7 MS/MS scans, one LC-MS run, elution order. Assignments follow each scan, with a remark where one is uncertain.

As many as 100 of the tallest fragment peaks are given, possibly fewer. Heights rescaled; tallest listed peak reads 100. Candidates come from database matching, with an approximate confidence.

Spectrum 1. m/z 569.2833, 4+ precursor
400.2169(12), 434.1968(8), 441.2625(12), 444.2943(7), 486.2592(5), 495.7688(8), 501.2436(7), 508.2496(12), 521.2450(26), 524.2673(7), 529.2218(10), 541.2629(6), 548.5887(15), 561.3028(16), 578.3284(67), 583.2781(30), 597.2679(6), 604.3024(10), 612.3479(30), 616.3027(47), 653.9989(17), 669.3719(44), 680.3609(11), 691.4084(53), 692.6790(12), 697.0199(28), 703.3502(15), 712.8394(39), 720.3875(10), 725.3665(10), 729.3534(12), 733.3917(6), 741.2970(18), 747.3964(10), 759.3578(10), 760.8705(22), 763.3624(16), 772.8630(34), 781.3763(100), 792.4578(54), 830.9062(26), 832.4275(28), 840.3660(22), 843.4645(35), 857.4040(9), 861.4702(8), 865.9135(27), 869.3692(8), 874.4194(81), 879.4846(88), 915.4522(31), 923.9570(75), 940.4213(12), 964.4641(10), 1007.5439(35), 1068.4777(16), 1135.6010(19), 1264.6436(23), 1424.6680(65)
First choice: AGADIVSVHC[Carbamidomethyl]EQQSTIHLH[Oxidation]R, fair; or AGADIVSVHC[Carbamidomethyl]EQQSTIH[Oxidation]LHR, speculative
Annotated peaks, taking the likeliest candidate: 441.2625 -> y(3), 691.4084 -> y(5), 792.4578 -> y(6), 879.4846 -> y(7), 1007.5439 -> y(8), 1135.6010 -> y(9), 1264.6436 -> y(10), 1424.6680 -> y(11), 712.8394 -> y(11)^2, 781.3763 -> y(12)^2, 521.2450 -> y(12)^3, 830.9062 -> y(13)^2, 874.4194 -> y(14)^2, 583.2781 -> y(14)^3, 923.9570 -> y(15)^2, 616.3027 -> y(15)^3, 653.9989 -> y(16)^3, 861.4702 -> y(7)-H2O, 495.7688 -> y(8)-NH3^2, 772.8630 -> y(12)-NH3^2, 865.9135 -> y(14)-NH3^2, 915.4522 -> y(15)-NH3^2, 832.4275 -> b(9)-H2O

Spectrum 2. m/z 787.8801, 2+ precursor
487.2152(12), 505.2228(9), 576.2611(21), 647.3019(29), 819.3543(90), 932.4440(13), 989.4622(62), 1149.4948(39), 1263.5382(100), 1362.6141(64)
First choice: IVVNC[Carbamidomethyl]GIGDAAQN[Deamidated]DK, fair; or IVVNC[Carbamidomethyl]GIGDAAQ[Deamidated]NDK, speculative
Annotated peaks, taking the likeliest candidate: 505.2228 -> y(4), 576.2611 -> y(5), 647.3019 -> y(6), 819.3543 -> y(8), 932.4440 -> y(9), 989.4622 -> y(10), 1149.4948 -> y(11), 1263.5382 -> y(12), 1362.6141 -> y(13), 487.2152 -> y(4)-H2O

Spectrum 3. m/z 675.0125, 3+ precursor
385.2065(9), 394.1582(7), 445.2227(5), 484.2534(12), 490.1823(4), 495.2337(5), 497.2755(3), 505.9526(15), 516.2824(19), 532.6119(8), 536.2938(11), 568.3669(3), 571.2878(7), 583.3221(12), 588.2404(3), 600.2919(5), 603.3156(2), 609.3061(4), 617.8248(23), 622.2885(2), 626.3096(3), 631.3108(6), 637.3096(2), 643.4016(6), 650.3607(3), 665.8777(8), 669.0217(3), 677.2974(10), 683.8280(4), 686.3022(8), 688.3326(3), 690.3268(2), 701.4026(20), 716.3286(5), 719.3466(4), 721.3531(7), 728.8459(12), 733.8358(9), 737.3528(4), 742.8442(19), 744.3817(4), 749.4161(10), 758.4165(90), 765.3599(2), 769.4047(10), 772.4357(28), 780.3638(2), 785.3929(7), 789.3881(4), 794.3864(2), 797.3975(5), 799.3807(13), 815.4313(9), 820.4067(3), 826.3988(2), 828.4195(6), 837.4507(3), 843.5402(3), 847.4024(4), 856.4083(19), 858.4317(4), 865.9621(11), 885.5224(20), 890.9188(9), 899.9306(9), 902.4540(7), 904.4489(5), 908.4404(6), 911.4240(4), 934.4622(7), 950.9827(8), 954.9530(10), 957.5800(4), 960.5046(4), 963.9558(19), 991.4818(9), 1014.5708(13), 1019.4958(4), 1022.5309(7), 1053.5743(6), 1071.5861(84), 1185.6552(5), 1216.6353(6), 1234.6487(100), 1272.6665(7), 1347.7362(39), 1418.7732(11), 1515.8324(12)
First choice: YETNPALYGELAK[Carbamidomethyl]GQSPK, fair
Annotated peaks: 516.2824 -> y(5), 701.4026 -> y(6), 772.4357 -> y(7), 885.5224 -> y(8), 1014.5708 -> y(9), 1071.5861 -> y(10), 536.2938 -> y(10)^2, 1234.6487 -> y(11), 617.8248 -> y(11)^2, 1347.7362 -> y(12), 1418.7732 -> y(13), 1515.8324 -> y(14), 758.4165 -> y(14)^2, 815.4313 -> y(15)^2, 865.9621 -> y(16)^2, 394.1582 -> b(3), 789.3881 -> b(7), 1053.5743 -> y(10)-H2O, 1216.6353 -> y(11)-H2O, 609.3061 -> y(11)-NH3^2, 749.4161 -> y(14)-H2O^2, 588.2404 -> b(5)-NH3, 669.0217 -> p-H2O^3, 631.3108 -> internal-PALYGE

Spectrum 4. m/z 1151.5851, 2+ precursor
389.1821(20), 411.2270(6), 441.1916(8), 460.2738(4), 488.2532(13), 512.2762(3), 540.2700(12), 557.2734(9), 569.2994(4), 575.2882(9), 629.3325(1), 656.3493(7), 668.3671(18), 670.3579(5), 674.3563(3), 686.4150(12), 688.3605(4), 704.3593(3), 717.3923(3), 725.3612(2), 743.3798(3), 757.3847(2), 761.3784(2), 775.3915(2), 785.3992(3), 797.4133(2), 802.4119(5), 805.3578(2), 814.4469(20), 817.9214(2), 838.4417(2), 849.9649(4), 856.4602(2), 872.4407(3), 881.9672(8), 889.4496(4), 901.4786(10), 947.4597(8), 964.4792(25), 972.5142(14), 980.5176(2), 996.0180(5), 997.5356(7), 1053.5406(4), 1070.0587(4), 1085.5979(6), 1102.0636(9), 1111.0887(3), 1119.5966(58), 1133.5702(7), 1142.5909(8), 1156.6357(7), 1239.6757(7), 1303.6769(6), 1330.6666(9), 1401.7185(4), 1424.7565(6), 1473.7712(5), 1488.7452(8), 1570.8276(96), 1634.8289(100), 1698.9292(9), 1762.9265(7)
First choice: VPDVEKPSFM[Oxidation]AIASPPSLASSR, good
Annotated peaks: 717.3923 -> y(7), 814.4469 -> y(8), 901.4786 -> y(9), 972.5142 -> y(10), 1085.5979 -> y(11), 1156.6357 -> y(12), 1303.6769 -> y(13), 1634.8289 -> y(16), 817.9214 -> y(16)^2, 1762.9265 -> y(17), 881.9672 -> y(17)^2, 996.0180 -> y(19)^2, 1053.5406 -> y(20)^2, 1102.0636 -> y(21)^2, 411.2270 -> b(4), 540.2700 -> b(5), 668.3671 -> b(6), 1330.6666 -> b(12), 1401.7185 -> b(13), 1488.7452 -> b(14), 797.4133 -> y(8)-NH3, 1239.6757 -> y(13)-CH4SO, 1473.7712 -> y(15)-CH4SO, 1570.8276 -> y(16)-CH4SO, 1698.9292 -> y(17)-CH4SO, 849.9649 -> y(17)-CH4SO^2, 1070.0587 -> y(21)-CH4SO^2, 1424.7565 -> b(14)-CH4SO, 512.2762 -> a(5), 1119.5966 -> p-CH4SO^2, 1142.5909 -> p-H2O^2, 569.2994 -> internal-PDVEK

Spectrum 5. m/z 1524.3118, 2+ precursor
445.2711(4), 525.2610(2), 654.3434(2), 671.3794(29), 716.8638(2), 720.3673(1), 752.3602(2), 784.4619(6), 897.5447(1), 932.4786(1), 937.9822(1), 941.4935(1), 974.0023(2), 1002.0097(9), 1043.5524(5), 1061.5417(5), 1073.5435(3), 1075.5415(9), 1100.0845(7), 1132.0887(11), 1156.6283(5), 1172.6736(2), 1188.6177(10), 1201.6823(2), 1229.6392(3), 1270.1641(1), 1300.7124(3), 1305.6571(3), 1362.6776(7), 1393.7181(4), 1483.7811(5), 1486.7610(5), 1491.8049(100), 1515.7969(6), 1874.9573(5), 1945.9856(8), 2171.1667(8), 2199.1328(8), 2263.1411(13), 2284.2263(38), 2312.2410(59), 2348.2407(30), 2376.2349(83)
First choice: YQAFELIHARWAM[Oxidation]LGAAGFIIPEALNK at M+1, firm
Annotated peaks: 445.2711 -> y(4), 671.3794 -> y(6), 784.4619 -> y(7), 897.5447 -> y(8), 1172.6736 -> y(11), 1300.7124 -> y(13), 752.3602 -> b(6), 1073.5435 -> b(9), 1229.6392 -> b(10), 1486.7610 -> b(12), 1874.9573 -> b(16), 937.9822 -> b(16)^2, 1945.9856 -> b(17), 1002.0097 -> b(18)^2, 1075.5415 -> b(19)^2, 2263.1411 -> b(20), 1132.0887 -> b(20)^2, 2376.2349 -> b(21), 1188.6177 -> b(21)^2, 1393.7181 -> b(25)^2, 654.3434 -> y(6)-NH3, 2312.2410 -> b(21)-CH4SO, 2348.2407 -> a(21), 1491.8049 -> p-CH4SO^2

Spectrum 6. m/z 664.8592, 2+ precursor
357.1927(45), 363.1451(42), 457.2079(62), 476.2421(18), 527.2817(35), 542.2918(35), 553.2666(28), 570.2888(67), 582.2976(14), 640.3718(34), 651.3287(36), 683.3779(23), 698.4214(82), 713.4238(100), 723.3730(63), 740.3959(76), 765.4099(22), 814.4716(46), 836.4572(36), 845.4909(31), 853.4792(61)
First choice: NVAGDIIGIIQES, firm
Annotated peaks: 363.1451 -> y(3), 476.2421 -> y(4), 457.2079 -> b(5), 570.2888 -> b(6), 683.3779 -> b(7), 740.3959 -> b(8), 853.4792 -> b(9), 553.2666 -> b(6)-NH3, 723.3730 -> b(8)-NH3, 836.4572 -> b(9)-NH3, 542.2918 -> a(6)

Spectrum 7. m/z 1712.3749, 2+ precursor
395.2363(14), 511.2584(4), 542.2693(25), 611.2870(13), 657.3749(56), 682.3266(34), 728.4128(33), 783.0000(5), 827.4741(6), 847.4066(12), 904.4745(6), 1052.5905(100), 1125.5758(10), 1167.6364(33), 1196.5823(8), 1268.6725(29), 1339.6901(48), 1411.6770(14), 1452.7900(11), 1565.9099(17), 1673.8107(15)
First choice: QLAVMSAFLGPDQAATEQLLATDPQVAPWVQK, good
Annotated peaks: 657.3749 -> y(5), 728.4128 -> y(6), 827.4741 -> y(7), 1052.5905 -> y(9), 1167.6364 -> y(10), 1268.6725 -> y(11), 1339.6901 -> y(12), 1452.7900 -> y(13), 395.2363 -> b(4)-NH3

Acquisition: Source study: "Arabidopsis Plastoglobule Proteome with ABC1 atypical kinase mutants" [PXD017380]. In terms of species, the sample is from Arabidopsis thaliana. Recorded for this sample: strain: Col-0; time: 2.5 weeks growth; medium: soil, 16 hour photoperiod. Protein cleavage by trypsin. Run on Q Exactive.